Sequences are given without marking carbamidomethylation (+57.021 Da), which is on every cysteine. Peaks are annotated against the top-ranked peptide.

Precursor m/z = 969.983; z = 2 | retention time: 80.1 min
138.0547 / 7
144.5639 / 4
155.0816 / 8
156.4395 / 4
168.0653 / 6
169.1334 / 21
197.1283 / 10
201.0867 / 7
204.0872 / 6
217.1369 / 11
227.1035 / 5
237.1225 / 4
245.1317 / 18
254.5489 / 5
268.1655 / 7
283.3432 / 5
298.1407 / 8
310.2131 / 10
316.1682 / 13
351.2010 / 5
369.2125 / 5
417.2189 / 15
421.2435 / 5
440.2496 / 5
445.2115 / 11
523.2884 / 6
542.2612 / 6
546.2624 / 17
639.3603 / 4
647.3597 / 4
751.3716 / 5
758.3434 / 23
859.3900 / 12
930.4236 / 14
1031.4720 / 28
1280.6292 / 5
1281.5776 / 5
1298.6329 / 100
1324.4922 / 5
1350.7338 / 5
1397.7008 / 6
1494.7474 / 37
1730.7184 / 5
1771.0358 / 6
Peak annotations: 417.2189 is y4; 546.2624 is y5 +E; 758.3434 is y7 +PD; 859.3900 is y8 +T; 930.4236 is y9 +A; 1031.4720 is y10 +T; 1298.6329 is y13 +PGI; 1397.7008 is y14 +V; 1494.7474 is y15 +P; 245.1317 is b2 +LM; 316.1682 is b3 +A; 445.2115 is b4 +E; 542.2612 is b5 +P; 1280.6292 is y13-H2O; 217.1369 is a2; 155.0816 is int(PG); 169.1334 is int(PV-CO); 197.1283 is int(PV); 201.0867 is int(AE); 227.1035 is int(EP); 268.1655 is int(PGI); 298.1407 is int(AEP); 351.2010 is int(PVPG); 369.2125 is int(PGIT); 440.2496 is int(PGITA)
Top candidate: LMAEPVPGITATPDEGNAR (0.99)
Mods: none
Elemental formula: C82H135N23O29S
Matched intensity: 80%
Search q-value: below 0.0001
Measured neutral mass: 1937.951 Da

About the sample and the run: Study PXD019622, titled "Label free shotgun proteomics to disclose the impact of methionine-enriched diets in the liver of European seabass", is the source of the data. This one is from Dicentrarchus labrax. Conditions of this sample: material: liver; time: 85 days of feeding. Proteolytic enzyme: trypsin. Note that the instrument was Q Exactive.